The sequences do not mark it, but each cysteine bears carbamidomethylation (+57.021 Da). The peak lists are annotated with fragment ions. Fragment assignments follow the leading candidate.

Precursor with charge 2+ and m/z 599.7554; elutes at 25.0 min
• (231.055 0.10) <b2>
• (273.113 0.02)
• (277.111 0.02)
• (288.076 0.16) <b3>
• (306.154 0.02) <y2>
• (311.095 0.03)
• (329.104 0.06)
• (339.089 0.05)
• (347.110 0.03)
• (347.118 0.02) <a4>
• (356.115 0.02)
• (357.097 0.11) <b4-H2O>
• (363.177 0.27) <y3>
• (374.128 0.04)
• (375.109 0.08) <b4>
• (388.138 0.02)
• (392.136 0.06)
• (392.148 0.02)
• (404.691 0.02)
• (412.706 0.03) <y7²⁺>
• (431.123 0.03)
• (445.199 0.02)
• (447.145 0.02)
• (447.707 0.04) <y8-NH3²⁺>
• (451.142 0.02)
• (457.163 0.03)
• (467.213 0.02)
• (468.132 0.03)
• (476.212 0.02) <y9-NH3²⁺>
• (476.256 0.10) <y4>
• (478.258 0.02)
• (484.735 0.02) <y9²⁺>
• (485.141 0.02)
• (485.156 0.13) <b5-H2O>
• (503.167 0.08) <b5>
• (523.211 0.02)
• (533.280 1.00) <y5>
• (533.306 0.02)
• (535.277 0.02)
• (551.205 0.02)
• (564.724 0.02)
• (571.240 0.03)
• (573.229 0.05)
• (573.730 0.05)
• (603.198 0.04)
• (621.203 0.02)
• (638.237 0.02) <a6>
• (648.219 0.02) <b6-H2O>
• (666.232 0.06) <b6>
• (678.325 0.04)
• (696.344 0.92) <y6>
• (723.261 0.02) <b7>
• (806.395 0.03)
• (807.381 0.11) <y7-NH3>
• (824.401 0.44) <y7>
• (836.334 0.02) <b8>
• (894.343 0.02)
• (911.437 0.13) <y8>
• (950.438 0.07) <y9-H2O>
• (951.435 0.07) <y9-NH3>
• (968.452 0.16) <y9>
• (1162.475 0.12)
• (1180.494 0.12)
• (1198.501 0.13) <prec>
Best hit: DDGSQYGLGMR (99%)
Modified residues: none | Precursor mass error: -10.2 ppm | Share of listed intensity explained: 78% | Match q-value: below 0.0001 | Neutral mass: 1197.496 Da | Order not shown by the fragments: M10-R11

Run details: Peptides were generated by digestion with trypsin.